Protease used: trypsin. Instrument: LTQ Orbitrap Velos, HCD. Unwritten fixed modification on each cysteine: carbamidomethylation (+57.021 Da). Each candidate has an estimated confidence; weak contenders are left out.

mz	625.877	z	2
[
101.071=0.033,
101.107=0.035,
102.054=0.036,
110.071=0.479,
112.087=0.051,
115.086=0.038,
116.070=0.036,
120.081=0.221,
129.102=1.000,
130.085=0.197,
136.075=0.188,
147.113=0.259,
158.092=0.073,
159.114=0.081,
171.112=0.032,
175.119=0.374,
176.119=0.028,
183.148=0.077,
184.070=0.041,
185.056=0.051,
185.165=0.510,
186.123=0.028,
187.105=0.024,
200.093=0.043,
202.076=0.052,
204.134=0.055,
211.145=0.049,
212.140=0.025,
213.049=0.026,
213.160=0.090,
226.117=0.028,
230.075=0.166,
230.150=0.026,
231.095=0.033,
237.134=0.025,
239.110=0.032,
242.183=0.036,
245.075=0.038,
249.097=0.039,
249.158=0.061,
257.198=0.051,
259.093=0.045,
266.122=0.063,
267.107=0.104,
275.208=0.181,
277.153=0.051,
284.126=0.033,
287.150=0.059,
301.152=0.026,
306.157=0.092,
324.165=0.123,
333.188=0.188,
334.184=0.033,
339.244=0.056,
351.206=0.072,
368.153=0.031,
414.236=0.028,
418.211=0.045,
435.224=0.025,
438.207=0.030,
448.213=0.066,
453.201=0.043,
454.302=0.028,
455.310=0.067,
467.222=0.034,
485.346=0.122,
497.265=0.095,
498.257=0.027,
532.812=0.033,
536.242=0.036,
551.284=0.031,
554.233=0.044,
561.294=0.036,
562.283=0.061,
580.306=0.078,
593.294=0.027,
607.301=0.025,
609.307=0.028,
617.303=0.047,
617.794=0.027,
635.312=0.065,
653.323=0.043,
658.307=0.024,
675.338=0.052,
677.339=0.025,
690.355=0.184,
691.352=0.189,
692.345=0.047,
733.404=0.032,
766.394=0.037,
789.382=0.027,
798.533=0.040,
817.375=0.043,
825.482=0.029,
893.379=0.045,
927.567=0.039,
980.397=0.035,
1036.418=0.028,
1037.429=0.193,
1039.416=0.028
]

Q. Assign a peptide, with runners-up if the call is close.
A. SVHETVLPIKK
Conf.: 99%
Competing matches: none

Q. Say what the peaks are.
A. 101.107: imm(K), 102.054: imm(E), 110.071: imm(H), 129.102: y1-H2O, 130.085: y1-NH3, 147.113: y1, 159.114: a2, 187.105: b2, 275.208: y2, 306.157: b3-H2O, 324.165: b3, 368.153: int HET, 453.201: b4, 467.222: int VHET, 485.346: y4, 536.242: b5-H2O, 635.312: b6-H2O, 653.323: b6, 766.394: b7, 798.533: y7, 927.567: y8

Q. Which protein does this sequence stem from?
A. Methyl-CpG-binding protein 2 (Mecp2, Q9Z2D6), residues 295 to 305.

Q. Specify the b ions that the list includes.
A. b2, b3, b4, b6 and b7.